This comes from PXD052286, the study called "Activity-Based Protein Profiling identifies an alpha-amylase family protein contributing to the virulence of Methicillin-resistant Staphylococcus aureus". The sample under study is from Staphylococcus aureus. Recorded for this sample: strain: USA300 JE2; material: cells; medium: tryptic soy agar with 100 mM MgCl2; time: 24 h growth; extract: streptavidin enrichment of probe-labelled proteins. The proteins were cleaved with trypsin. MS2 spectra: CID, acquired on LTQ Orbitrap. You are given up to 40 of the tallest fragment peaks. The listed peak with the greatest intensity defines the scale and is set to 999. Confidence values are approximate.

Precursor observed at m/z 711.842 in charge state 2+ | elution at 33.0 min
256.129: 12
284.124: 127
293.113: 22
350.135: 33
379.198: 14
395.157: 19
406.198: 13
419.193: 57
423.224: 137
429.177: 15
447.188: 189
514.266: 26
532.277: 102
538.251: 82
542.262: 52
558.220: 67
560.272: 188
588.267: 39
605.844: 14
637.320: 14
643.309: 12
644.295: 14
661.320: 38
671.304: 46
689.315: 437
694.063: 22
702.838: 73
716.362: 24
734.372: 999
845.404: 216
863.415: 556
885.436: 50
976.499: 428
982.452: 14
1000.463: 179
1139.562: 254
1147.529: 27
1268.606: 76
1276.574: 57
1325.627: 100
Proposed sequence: PGEYLEPVDFEK - 0.99
Modified residues: none | Chemical formula: C66H95N13O22 | Calculated monoisotopic mass: 1421.6715 Da | Bond coverage: 11 of 11 | Protein match: Pyruvate carboxylase (pycA, A0A0H3JRU9) | Protein positions: 946-957 | Precursor neutral mass: 1421.669 Da
Fragment ions:
256.129,a3
284.124,b3
293.113,int. EY
350.135,int. GEY
406.198,y3-NH3
419.193,a4
423.224,y3
429.177,b4-H2O
447.188,b4
532.277,a5
538.251,y4
542.262,b5-H2O
560.272,b5
588.267,int. PVDFE
637.320,y5
661.320,a6
671.304,b6-H2O
689.315,b6
702.838,prec-H2O^2
716.362,y6-H2O
734.372,y6
845.404,y7-H2O
863.415,y7
885.436,b8
976.499,y8
982.452,b9-H2O
1000.463,b9
1139.562,y9
1147.529,b10
1268.606,y10
1276.574,b11
1325.627,y11